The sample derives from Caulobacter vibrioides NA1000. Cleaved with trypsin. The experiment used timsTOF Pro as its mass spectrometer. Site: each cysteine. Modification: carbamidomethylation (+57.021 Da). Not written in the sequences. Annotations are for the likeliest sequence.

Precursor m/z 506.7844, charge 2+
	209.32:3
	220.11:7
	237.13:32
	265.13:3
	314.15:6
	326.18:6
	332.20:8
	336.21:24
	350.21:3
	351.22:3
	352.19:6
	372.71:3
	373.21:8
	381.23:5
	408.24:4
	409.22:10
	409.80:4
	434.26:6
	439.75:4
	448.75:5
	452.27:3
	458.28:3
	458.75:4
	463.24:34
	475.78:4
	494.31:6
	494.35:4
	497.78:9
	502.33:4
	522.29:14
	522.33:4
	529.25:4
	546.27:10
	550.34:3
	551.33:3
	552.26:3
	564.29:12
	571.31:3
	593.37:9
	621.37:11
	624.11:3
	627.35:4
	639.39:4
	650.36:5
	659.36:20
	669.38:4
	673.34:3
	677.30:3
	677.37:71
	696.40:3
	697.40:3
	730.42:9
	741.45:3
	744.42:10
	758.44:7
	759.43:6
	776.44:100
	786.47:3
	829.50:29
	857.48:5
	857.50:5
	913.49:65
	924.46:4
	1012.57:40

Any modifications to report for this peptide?
No modification to report.

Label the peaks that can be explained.
y3	326.18
y4	463.24
y5	564.29
y6	677.37
y7	776.44
y8	913.49
b2	237.13
b3	336.21
b5	550.34
b7	744.42
b7^2+	372.71
b8	857.50
y5-18	546.27
y6-18	659.36
b6-18	669.38
a8	829.50
precursor-18^2+	497.78
precursor	1012.57
internal-LTHG	409.22

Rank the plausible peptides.
VHVLTHGLH, very high

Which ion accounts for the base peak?
m/z 776.44 is due to y7, that is, the last 7 residues (VLTHGLH), charge 1+.

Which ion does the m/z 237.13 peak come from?
The identity of the m/z 237.13 peak is b2: the first 2 residues (VH), charge 1+.